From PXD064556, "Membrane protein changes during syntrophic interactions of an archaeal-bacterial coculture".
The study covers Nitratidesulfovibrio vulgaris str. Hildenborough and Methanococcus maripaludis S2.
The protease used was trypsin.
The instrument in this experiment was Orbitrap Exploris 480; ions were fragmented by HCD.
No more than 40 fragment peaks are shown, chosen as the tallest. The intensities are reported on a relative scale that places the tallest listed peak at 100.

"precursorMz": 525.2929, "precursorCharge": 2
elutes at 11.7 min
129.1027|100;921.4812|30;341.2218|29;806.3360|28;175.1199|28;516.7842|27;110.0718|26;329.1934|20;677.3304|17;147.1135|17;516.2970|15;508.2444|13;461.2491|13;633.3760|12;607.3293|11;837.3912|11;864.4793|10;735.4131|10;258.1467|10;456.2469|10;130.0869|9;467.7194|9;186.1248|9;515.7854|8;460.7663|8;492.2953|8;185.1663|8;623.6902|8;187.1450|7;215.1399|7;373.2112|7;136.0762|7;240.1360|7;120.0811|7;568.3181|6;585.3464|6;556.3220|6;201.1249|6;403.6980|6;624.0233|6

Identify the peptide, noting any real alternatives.
KGEKDLFGR, confident

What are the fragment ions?
y8: 921.4812
y1: 175.1199
parent-NH3^2+: 516.7842
parent-H2O^2+: 516.2970
y8^2+: 461.2491
y5: 607.3293
y7: 864.4793
y6: 735.4131
b2: 186.1248
y4: 492.2953
immonium F: 120.0811

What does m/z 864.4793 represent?
The ion at m/z 864.4793 is y7, corresponding to the last 7 residues (EKDLFGR), charge 1+.

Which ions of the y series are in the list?
y1, y4, y5, y6, y7 and y8.

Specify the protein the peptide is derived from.
Coenzyme F420:L-glutamate ligase (cofE, Q6LYQ1, Methanococcus maripaludis), residues 182 to 190.